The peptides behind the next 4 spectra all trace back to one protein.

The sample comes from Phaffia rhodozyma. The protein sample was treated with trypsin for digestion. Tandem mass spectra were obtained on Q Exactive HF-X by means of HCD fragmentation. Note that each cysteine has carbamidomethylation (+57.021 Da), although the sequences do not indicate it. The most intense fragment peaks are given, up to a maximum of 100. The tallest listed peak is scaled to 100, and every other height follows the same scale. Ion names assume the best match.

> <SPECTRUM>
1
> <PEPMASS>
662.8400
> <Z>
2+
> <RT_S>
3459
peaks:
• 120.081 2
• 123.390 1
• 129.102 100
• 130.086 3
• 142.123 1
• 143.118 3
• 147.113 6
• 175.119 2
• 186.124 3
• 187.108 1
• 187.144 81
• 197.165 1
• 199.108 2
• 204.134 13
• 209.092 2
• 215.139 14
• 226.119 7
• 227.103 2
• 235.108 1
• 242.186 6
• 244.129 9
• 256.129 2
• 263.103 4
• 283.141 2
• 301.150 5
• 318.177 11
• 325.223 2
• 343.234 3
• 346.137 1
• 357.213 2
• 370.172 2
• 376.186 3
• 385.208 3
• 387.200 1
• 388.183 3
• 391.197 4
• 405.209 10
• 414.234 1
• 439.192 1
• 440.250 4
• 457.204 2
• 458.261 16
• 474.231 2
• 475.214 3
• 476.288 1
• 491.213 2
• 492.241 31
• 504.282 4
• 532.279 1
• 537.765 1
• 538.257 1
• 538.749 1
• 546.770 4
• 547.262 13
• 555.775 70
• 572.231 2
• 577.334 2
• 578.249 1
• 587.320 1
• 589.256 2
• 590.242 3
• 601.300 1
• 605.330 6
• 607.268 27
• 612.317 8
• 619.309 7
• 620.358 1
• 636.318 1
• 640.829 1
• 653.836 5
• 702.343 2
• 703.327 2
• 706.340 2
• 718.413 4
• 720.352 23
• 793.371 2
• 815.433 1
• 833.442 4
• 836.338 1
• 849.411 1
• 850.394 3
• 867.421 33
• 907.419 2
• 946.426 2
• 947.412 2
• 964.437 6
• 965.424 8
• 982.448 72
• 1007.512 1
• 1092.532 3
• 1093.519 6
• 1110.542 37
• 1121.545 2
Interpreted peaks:
147.113	y1
204.134	y2
318.177	y3
405.209	y4
492.241	y5
607.268	y6
720.352	y7
867.421	y8
982.448	y9
1110.542	y10
555.775	y10++
612.317	y11++
215.139	b2
343.234	b3
458.261	b4
605.330	b5
718.413	b6
833.442	b7
1007.512	b9
1121.545	b10
129.102	y1-H2O
130.086	y1-NH3
186.124	y2-H2O
187.108	y2-NH3
301.150	y3-NH3
387.200	y4-H2O
388.183	y4-NH3
474.231	y5-H2O
475.214	y5-NH3
589.256	y6-H2O
590.242	y6-NH3
702.343	y7-H2O
703.327	y7-NH3
849.411	y8-H2O
850.394	y8-NH3
964.437	y9-H2O
965.424	y9-NH3
1092.532	y10-H2O
1093.519	y10-NH3
546.770	y10-H2O++
547.262	y10-NH3++
325.223	b3-H2O
440.250	b4-H2O
587.320	b5-H2O
815.433	b7-H2O
187.144	a2
577.334	a5
653.836	precursor-H2O++
235.108	int DF-CO
242.186	int LK
244.129	int KD
263.103	int DF
346.137	int SSNG
357.213	int LKD
376.186	int DFL
391.197	int KDF
491.213	int DFLD
504.282	int LKDF
120.081	imm. F
Suggested sequence: TLKDFLDSSNGK [0.99]

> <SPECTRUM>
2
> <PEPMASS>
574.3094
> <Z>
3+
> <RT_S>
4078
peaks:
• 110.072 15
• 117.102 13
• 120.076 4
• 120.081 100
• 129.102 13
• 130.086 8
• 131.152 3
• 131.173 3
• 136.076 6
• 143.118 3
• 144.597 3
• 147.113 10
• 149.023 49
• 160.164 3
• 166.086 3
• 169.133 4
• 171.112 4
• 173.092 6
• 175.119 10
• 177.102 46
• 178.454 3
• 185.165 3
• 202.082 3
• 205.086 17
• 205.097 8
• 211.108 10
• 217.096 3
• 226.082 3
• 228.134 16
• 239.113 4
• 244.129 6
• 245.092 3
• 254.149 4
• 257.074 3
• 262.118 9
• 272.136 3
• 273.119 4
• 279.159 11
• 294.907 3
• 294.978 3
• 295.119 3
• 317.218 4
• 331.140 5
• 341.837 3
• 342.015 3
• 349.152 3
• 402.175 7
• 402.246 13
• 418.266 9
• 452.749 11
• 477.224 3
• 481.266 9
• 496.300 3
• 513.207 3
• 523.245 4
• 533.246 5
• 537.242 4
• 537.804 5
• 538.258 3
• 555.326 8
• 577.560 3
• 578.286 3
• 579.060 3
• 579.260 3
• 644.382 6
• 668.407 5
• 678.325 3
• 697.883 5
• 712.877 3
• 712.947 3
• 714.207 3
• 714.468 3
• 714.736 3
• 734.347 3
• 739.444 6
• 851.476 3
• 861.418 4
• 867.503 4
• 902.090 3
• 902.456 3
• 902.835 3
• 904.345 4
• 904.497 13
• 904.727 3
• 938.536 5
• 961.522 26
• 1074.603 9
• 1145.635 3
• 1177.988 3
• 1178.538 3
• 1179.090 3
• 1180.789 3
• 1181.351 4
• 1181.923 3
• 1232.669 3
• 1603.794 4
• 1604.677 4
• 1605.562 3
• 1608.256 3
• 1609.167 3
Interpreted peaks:
175.119	y1
402.246	y4
644.382	y5
904.497	y7
452.749	y7++
961.522	y8
481.266	y8++
1074.603	y9
537.804	y9++
1145.635	y10
1232.669	y11
228.134	b2
211.108	b2-NH3
273.119	int NSA
331.140	int FNS-H2O
349.152	int FNS
120.081	imm. F
136.076	imm. Y
Suggested sequence: VQFNSALGPYK[+114.0429]GGLR [0.99]

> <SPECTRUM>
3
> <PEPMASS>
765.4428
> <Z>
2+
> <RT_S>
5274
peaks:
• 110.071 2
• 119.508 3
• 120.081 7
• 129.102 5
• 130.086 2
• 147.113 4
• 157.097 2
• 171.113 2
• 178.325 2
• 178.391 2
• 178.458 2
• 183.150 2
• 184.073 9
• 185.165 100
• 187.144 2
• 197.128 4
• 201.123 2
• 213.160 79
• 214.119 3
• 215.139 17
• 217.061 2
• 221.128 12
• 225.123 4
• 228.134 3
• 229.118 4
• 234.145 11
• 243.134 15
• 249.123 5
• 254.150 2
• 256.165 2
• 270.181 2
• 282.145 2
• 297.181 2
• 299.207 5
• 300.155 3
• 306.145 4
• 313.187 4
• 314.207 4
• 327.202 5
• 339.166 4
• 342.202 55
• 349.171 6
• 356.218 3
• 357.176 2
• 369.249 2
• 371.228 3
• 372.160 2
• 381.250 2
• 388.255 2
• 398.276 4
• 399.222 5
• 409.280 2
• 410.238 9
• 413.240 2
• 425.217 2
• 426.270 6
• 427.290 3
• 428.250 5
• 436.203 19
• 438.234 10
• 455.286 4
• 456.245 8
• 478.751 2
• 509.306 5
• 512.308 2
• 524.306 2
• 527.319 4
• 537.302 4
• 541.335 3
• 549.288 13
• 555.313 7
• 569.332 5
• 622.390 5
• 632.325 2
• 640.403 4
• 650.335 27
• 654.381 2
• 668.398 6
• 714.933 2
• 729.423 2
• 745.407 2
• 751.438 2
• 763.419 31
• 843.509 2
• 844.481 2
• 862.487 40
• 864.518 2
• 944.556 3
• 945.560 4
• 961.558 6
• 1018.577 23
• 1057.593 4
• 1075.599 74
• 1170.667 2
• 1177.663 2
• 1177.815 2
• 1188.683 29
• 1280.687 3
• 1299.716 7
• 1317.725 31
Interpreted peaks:
147.113	y1
234.145	y2
349.171	y3
436.203	y4
549.288	y5
650.335	y6
763.419	y7
862.487	y8
961.558	y9
1018.577	y10
1075.599	y11
1188.683	y12
1317.725	y13
213.160	b2
342.202	b3
455.286	b4
512.308	b5
569.332	b6
668.398	b7
129.102	y1-H2O
130.086	y1-NH3
632.325	y6-H2O
745.407	y7-H2O
844.481	y8-H2O
1057.593	y11-H2O
1170.667	y12-H2O
1299.716	y13-H2O
185.165	a2
314.207	a3
427.290	a4
541.335	a6
640.403	a7
157.097	int GV
171.113	int LG
187.144	int LT-CO
197.128	int LT-H2O
201.123	int LS
214.119	int GGV
215.139	int LT
225.123	int IE-H2O
228.134	int LGG
243.134	int IE
256.165	int GVV
282.145	int ELG-H2O
300.155	int ELG
313.187	int GGVV
327.202	int LGGV
356.218	int IEL
357.176	int ELGG
369.249	int GVVL
413.240	int IELG
Suggested sequence: VIELGGVVLTLSDSK [0.99]

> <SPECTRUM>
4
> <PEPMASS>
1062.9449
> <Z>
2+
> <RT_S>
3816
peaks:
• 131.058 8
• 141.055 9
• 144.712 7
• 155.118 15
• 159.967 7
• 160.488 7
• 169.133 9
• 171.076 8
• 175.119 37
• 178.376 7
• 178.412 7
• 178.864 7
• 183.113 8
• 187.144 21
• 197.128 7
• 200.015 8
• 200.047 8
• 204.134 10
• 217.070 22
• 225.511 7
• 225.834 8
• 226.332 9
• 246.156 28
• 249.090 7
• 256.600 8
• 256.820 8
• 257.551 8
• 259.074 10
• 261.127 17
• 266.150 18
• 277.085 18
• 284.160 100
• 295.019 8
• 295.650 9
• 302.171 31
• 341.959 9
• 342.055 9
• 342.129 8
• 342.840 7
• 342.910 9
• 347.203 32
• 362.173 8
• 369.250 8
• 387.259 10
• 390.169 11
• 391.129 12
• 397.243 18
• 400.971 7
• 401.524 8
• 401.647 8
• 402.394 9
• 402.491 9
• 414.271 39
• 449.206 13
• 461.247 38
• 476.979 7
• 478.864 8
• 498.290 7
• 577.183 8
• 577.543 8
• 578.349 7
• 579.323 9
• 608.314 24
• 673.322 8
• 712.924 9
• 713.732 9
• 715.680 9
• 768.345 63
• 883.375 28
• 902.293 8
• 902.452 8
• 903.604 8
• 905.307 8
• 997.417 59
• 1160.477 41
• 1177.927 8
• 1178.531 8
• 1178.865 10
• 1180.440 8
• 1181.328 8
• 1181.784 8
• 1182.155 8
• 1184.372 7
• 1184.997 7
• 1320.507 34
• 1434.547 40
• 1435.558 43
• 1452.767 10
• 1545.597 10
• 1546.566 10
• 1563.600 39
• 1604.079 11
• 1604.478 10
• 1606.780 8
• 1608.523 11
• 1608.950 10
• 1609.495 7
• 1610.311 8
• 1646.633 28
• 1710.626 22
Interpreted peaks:
175.119	y1
246.156	y2
347.203	y3
461.247	y4
608.314	y5
768.345	y6
883.375	y7
997.417	y8
1160.477	y9
1320.507	y10
1434.547	y11
1563.600	y12
1710.626	y13
302.171	b3
1546.566	y12-NH3
183.113	b2-H2O
284.160	b3-H2O
397.243	b4-H2O
498.290	b5-CH4SO
673.322	b6-H2O
1646.633	b13-H2O
249.090	int M[+15.9949]E-CO
259.074	int M[+15.9949]E-H2O
261.127	int IM[+15.9949]
277.085	int M[+15.9949]E
362.173	int TIM[+15.9949]
390.169	int IM[+15.9949]E
391.129	int M[+15.9949]EN
449.206	int STIM[+15.9949]
1435.558	y11 13C
Suggested sequence: LSTIM[+15.9949]ENCYNDCFNTAR [0.99]

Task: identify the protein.
Glutamate dehydrogenase (gdhA, C6EVR5).

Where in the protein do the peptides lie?
VQFNSALGPYKGGLR (66-80), VIELGGVVLTLSDSK (238-252), TLKDFLDSSNGK (280-291), LSTIMENCYNDCFNTAR (403-419).

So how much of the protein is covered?
Of 455 residues, they cover 59 (13%).